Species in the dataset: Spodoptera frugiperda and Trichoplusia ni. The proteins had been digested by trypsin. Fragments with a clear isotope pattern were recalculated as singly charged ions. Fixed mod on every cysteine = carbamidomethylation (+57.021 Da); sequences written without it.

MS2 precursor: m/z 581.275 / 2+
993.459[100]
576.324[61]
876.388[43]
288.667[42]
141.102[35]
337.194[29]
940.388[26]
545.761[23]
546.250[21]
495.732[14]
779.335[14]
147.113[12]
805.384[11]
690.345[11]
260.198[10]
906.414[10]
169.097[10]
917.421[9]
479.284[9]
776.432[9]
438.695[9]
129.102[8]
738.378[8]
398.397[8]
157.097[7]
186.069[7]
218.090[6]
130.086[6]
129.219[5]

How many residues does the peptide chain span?
10 amino acid residues.

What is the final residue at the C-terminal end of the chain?
Lysine, K.

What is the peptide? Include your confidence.
APSTDWDEIK
Confidence: near certain

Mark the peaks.
- 147.113: y(1) +K
- 260.198: y(2) +I
- 690.345: y(5) +WDE
- 805.384: y(6) +D
- 906.414: y(7) +T
- 993.459: y(8) +S
- 545.761: y(9)^2 +P
- 169.097: b(2) +AP
- 129.102: y(1)-H2O
- 130.086: y(1)-NH3
- 141.102: a(2)

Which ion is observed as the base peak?
The ion observed at m/z 993.459 is y(8). It represents the last 8 residues (STDWDEIK), charge 1+.

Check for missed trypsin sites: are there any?
No.

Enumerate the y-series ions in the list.
y1, y2, y5, y6, y7, y8 and y9.